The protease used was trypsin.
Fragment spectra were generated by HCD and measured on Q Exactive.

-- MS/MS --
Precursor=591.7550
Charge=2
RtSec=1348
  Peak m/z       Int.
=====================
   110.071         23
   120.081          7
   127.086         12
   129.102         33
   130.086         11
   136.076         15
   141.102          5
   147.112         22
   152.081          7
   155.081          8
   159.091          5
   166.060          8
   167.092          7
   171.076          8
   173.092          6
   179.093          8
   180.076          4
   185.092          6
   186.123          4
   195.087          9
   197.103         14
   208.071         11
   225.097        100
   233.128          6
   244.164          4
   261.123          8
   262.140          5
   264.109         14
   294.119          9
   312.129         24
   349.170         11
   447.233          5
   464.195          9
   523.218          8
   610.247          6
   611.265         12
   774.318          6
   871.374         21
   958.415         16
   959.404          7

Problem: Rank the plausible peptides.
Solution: SHSPYFDSDK - confident

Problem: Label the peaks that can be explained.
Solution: {"225.097": "b(2)", "129.102": "y(1)-H2O", "312.129": "b(3)", "110.071": "imm. H", "147.112": "y(1)", "871.374": "y(7)", "958.415": "y(8)", "136.076": "imm. Y", "197.103": "a(2)", "611.265": "y(5)", "130.086": "y(1)-NH3", "349.170": "y(3)", "294.119": "b(3)-H2O", "464.195": "y(4)", "523.218": "int. PYFD", "261.123": "int. PY", "120.081": "imm. F", "610.247": "int. PYFDS", "233.128": "int. PY-CO", "774.318": "y(6)", "185.092": "int. SP", "262.140": "y(2)"}